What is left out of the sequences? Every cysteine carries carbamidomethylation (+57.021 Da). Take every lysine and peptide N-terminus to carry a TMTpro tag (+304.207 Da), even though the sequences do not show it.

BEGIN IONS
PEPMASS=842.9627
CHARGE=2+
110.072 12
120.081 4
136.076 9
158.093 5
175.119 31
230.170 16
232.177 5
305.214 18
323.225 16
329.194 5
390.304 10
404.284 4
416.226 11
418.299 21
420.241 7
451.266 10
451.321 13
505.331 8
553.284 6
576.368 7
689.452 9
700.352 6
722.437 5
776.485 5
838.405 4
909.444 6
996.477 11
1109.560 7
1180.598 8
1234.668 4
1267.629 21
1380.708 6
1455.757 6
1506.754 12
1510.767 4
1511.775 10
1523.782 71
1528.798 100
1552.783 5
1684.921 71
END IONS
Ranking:
1) LSALSAGSNEYLR: 0.99
Modifications: only the fixed ones
Calculated mass: 1683.9116 Da
Precursor mass error: -0.5 ppm
Share of listed intensity explained: 46%
Backbone bonds with an ion: 8 of 12
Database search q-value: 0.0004
Protein: Mitogen-activated protein kinase kinase kinase 5 (MAP3K5, Q99683)
Location: 951-963
Taxon: Homo sapiens
Stretches of unproven order: G7-E10, Y11-L12
Interpreted peaks: imm. Y 136.076 | y1-NH3 158.093 | y1 175.119 | cleaved tag 305.214 | a1 390.304 | b1 418.299 | y3 451.266 | b2 505.331 | b3 576.368 | b4 689.452 | b5 776.485 | y7 838.405 | y8 909.444 | y9 996.477 | y10 1109.560 | y11 1180.598 | b10 1234.668 | y12 1267.629 | b11-NH3 1380.708 | precursor 1684.921

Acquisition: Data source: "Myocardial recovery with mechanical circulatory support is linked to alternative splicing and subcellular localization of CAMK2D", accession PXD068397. The analysed material came from Homo sapiens. Proteins were proteolysed with trypsin. Run on Q Exactive HF-X. Fragment peaks have been charge-reduced to 1+ wherever their charge could be determined.